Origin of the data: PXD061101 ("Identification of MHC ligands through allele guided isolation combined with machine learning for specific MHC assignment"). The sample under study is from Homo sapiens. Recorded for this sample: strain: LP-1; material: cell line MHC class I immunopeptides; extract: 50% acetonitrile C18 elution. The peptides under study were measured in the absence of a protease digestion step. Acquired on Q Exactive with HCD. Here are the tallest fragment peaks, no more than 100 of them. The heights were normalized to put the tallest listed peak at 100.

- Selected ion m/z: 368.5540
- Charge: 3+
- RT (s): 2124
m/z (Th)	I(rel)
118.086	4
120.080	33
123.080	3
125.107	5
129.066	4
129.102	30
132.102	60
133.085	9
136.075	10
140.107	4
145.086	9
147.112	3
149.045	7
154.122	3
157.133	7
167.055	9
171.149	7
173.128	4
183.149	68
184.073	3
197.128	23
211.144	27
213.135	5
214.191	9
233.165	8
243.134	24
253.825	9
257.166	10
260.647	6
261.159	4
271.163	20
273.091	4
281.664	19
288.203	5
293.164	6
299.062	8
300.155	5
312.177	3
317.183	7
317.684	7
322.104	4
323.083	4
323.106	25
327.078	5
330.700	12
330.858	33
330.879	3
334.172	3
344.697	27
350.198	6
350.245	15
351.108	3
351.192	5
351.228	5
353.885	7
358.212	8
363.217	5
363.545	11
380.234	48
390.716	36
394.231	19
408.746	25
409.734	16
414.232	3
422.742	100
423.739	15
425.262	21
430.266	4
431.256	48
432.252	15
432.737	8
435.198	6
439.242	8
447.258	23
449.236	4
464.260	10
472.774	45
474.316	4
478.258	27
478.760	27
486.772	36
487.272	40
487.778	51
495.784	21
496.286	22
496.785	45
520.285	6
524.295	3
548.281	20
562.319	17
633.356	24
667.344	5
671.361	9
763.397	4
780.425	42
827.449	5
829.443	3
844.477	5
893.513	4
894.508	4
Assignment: LPIFAHHRL (prob. 0.99)
PTMs: none; Monoisotopic mass: 1102.6400 Da; Explained intensity: 33%; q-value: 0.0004; Measured neutral mass: 1102.640 Da; Order taken from the database: none
Peak identities:
  120.080 immonium F
  132.102 y(1)
  183.149 a(2)
  211.144 b(2)
  213.135 y(3)++
  281.664 y(4)++
  288.203 y(2)
  317.183 y(5)++
  330.858 y(8)+++
  358.212 internal PIF
  390.716 y(6)++
  425.262 y(3)
  447.258 y(7)++
  487.272 y(8)-NH3++
  495.784 y(8)++
  496.286 y(8)++ 13C
  562.319 y(4)
  633.356 y(5)
  763.397 y(6)-NH3
  780.425 y(6)
  893.513 y(7)